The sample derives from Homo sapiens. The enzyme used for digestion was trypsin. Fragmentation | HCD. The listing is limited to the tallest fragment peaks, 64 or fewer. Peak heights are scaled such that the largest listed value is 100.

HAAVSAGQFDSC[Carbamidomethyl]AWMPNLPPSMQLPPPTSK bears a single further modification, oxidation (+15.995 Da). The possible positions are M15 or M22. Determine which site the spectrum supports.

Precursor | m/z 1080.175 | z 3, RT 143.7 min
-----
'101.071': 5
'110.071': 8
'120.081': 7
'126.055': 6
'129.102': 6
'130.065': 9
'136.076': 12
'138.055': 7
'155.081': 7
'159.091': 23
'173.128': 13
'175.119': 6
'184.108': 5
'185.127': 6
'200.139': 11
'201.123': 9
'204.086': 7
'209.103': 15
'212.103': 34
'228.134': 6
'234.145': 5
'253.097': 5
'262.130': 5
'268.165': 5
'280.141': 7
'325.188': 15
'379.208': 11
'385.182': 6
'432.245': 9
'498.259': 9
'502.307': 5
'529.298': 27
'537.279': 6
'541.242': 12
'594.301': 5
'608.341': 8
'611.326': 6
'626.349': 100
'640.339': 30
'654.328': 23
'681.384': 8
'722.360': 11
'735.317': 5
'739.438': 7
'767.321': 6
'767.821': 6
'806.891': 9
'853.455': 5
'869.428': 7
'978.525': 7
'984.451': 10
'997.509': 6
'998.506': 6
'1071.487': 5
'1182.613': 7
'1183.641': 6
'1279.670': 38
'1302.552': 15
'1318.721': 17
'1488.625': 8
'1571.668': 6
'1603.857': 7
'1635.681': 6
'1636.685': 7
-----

The observation of y(12)(2+) at 640.339, y(11) at 1182.613 and y(12) at 1279.670 is consistent with M15 and inconsistent with M22. Assigned site M15: HAAVSAGQFDSC[Carbamidomethyl]AWM[Oxidation]PNLPPSMQLPPPTSK.

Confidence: 0.99
Labelled peaks:
| m/z | ion |
|---|---|
| 101.071 | immonium Q |
| 110.071 | immonium H |
| 120.081 | immonium F |
| 129.102 | y(1)-H2O |
| 159.091 | immonium W |
| 184.108 | int. PN-CO |
| 200.139 | int. NL-CO |
| 209.103 | b(2) |
| 212.103 | int. PN |
| 228.134 | int. NL |
| 234.145 | y(2) |
| 262.130 | b(3)-H2O |
| 280.141 | b(3) |
| 325.188 | int. PNL |
| 379.208 | b(4) |
| 432.245 | y(4) |
| 529.298 | y(5) |
| 537.279 | b(6) |
| 541.242 | int. PPSMQ |
| 594.301 | b(7) |
| 608.341 | y(6)-H2O |
| 626.349 | y(6) |
| 640.339 | y(12)(2+) |
| 654.328 | int. PPSMQL |
| 722.360 | b(8) |
| 739.438 | y(7) |
| 869.428 | b(9) |
| 984.451 | b(10) |
| 1071.487 | b(11) |
| 1182.613 | y(11) |
| 1279.670 | y(12) |
| 1302.552 | b(13) |
| 1488.625 | b(14) |
| 1571.668 | b(15)-CH4SO |
| 1603.857 | y(15) |
| 1635.681 | b(15) |
| 1636.685 | b(15) 13C |